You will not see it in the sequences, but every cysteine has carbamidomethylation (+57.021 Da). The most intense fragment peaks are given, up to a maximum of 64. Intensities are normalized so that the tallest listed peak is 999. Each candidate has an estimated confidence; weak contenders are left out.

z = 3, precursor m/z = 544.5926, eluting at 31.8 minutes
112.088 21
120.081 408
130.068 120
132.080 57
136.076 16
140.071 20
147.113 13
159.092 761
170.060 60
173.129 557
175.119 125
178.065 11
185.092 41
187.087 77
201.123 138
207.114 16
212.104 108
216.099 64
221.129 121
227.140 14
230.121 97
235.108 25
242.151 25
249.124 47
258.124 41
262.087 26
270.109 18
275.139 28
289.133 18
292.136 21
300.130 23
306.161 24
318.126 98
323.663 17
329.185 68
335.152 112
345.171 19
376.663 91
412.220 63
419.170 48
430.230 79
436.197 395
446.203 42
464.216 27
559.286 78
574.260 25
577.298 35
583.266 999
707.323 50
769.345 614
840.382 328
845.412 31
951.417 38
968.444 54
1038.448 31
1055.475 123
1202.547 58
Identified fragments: y1+ +R at 175.119, y2+ +C at 335.152, y3+ +T at 436.197, y4+ +F at 583.266, y4++ at 292.136, y5+ +W at 769.345, y6+ +A at 840.382, y7+ +Q at 968.444, y8+ +S at 1055.475, y9+ +F at 1202.547, b2+ +SL at 201.123, b3+ +Q at 329.185, b4+ +T at 430.230, b5+ +F at 577.298, y2-NH3+ at 318.126, y3-NH3+ at 419.170, y5-NH3++ at 376.663, y7-NH3+ at 951.417, y8-NH3+ at 1038.448, y11-H2O++ at 707.323, b4-H2O+ at 412.220, b5-H2O+ at 559.286, b8-H2O+ at 845.412, a2+ at 173.129, int(FS-CO) at 207.114, int(SQ) at 216.099, int(TF-CO) at 221.129, int(FS) at 235.108, int(LQ) at 242.151, int(TF) at 249.124, int(AW) at 258.124, int(TC) at 262.087, int(QTFS) at 464.216, Imm-R-NH3 at 112.088, Imm-F at 120.081, Imm-W at 159.092
Proposed sequence: SLQTFSQAWFTCR
ID confidence: 0.99
Modifications: only the fixed ones
Theoretical neutral mass: 1630.7562 Da
Mass error: -0.1 ppm
Explained intensity: 87%
Bond coverage: 11 of 12
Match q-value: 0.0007
Species: Homo sapiens
Observed mass: 1630.756 Da
Stretches of unproven order: S1-L2

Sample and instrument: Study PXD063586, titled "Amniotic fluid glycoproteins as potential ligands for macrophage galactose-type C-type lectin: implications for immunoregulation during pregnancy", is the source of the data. Origin (species): Homo sapiens. The study tests whether human amniotic fluid glycoproteins bind the macrophage galactose-type C-type lectin (MGL, CLEC10A), a possible immunoregulatory route during pregnancy. Amniotic fluid proteins were isolated by MGL pull-down and by the GalNAc-binding lectins WFL and VVL, and identified by LC-MS/MS. MGL-isolated proteins were also separated by gel into fractions. Sample details: material: amniotic fluid. Digestion: trypsin. Analysis was carried out on Orbitrap Exploris 480.